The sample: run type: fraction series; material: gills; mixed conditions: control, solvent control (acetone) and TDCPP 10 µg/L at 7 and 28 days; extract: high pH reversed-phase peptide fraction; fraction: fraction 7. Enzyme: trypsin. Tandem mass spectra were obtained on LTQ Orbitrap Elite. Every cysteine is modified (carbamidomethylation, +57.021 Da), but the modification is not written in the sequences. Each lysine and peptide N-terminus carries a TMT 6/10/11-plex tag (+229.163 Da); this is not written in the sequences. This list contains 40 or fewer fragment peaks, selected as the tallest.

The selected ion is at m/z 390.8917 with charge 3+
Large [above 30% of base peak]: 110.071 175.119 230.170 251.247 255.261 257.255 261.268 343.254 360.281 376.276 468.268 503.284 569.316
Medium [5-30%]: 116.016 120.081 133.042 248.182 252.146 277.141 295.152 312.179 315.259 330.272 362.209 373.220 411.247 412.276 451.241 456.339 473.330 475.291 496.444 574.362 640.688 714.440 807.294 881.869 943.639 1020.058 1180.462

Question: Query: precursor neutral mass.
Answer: The neutral mass is 1169.653 Da, from (m/z − 1.00728) × 3.

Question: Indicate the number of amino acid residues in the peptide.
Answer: 8 residues in total.

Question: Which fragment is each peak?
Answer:
- 343.254: b(1)
- 230.170: whole tag
- 110.071: imm H
- 503.284: b(2)
- 468.268: y(4)
- 175.119: y(1)
- 569.316: y(5)
- 315.259: a(1)
- 475.291: a(2)
- 295.152: y(2)-17
- 312.179: y(2)
- 133.042: imm C(cam)
- 451.241: y(4)-17
- 574.362: a(3)
- 411.247: y(3)

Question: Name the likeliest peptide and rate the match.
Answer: LCVTGVHR (confident)

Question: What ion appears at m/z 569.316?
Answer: The ion at m/z 569.316 is y(5), corresponding to the last 5 residues (TGVHR), charge 1+.

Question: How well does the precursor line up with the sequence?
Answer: With a calculated m/z of 390.8920, the error comes to -0.8 ppm.

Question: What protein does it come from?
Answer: B box-type domain-containing protein (MGAL_10B025776, A0A8B6DZG7), residues 44 to 51.

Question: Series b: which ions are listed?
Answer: b1 and b2.